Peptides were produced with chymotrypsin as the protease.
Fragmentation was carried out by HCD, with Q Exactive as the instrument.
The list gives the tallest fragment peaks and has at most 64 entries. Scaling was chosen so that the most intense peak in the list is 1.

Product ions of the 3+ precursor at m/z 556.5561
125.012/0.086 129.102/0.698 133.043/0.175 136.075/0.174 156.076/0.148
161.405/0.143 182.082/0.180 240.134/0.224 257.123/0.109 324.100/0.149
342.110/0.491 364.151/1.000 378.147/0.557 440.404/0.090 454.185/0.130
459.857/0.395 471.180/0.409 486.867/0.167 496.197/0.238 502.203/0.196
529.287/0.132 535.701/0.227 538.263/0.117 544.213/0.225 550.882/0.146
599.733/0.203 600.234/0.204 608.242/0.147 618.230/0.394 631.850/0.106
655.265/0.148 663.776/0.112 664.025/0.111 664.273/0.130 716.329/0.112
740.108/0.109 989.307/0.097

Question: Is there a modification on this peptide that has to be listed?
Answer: Yes. Present: carbamidomethylation on C4 and carbamidomethylation on C12.

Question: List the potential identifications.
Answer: ARDC[+57.0215]DHADEQKC[+57.0215]Y [almost certain, 99%]

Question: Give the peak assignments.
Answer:
immonium C(cam) 133.043
immonium Y 136.075
y1 182.082
y2-H2O 324.100
y2 342.110
y5²⁺ 364.151
b6²⁺ 378.147
b8²⁺ 471.180
b9²⁺ 535.701
precursor-NH3³⁺ 550.882
b10²⁺ 599.733
b10²⁺ iso1 600.234
b5 618.230
b11-NH3²⁺ 655.265
b11²⁺ 663.776
b11²⁺ iso1 664.273

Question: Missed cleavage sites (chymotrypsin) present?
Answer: No missed sites.